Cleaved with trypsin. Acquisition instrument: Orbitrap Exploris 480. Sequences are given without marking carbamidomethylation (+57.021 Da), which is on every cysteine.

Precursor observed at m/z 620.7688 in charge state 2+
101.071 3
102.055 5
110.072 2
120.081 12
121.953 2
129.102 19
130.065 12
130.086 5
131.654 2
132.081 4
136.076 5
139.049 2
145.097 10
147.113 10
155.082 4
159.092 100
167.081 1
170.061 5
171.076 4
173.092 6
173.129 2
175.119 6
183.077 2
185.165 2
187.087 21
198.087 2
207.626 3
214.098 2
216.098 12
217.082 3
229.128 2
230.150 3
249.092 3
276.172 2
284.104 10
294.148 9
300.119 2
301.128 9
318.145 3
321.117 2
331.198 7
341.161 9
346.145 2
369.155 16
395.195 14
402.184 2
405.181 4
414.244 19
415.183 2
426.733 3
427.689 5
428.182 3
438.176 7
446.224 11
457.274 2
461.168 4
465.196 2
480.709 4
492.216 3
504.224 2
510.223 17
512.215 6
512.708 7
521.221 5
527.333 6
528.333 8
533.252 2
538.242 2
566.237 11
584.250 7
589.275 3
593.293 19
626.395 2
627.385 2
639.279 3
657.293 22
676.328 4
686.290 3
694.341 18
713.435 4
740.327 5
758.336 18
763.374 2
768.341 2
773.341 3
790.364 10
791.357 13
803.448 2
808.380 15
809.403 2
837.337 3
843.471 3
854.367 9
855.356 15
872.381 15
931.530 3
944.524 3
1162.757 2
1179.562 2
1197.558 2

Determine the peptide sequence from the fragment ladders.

The neutral mass is 1239.523 Da for the 2+ precursor at m/z 620.7688.

y ions: C-terminus first, starting mass water plus a proton (19.018):
y1 147.113: +128.095 = K
y2 294.148: +147.035 = M(+15.99)
y3 395.195: +101.047 = T
y4 510.223: +115.028 = D
y5 657.293: +147.070 = F
y6 758.336: +101.043 = T
y7 872.381: +114.045 = N
Whole peptide (MH+) minus the last y ion: 368.15 = residues not identified by this step

b series, N-terminal residue first, counted from a proton (1.007):
b? 183.077: +182.070 = residues not identified by this step
b? 369.155: +186.078 = W
b? 584.250: +215.095 = a gap consistent with N + T, or Q + S

Together the steps give [gap 182.070]WNTFDTM[+15.9949]K, with each open stretch written as its mass.

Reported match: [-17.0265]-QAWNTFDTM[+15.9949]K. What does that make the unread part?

[-17.0265]-QA weighs 182.069, for the gap of 182.070.
The peptide's calculated mass is 1239.523 Da.

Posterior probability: 0.99
Ions assigned:
m/z 159.092: imm(W)
m/z 657.293: y5
m/z 129.102: y1-H2O
m/z 593.293: y5-CH4SO
m/z 694.341: y6-CH4SO
m/z 758.336: y6
m/z 510.223: y4
m/z 369.155: b3
m/z 808.380: y7-CH4SO
m/z 855.356: y7-NH3
m/z 872.381: y7
m/z 395.195: y3
m/z 216.098: int(NT)
m/z 120.081: imm(F)
m/z 446.224: y4-CH4SO
m/z 566.237: b5-H2O
m/z 147.113: y1
m/z 294.148: y2
m/z 341.161: a3
m/z 854.367: y7-H2O
m/z 301.128: int(WN)
m/z 584.250: b5
m/z 331.198: y3-CH4SO
m/z 130.086: y1-NH3
m/z 740.327: y6-H2O
m/z 427.689: y7-H2O^2+
m/z 521.221: y8-NH3^2+
m/z 155.082: a2
m/z 101.071: imm(Q)
m/z 428.182: y7-NH3^2+
m/z 249.092: int(TM[+15.9949])
m/z 230.150: y2-CH4SO
m/z 492.216: y4-H2O
m/z 217.082: int(DT)
m/z 639.279: y5-H2O
m/z 198.087: int(NT-H2O)
m/z 465.196: int(TFDT)
m/z 183.077: b2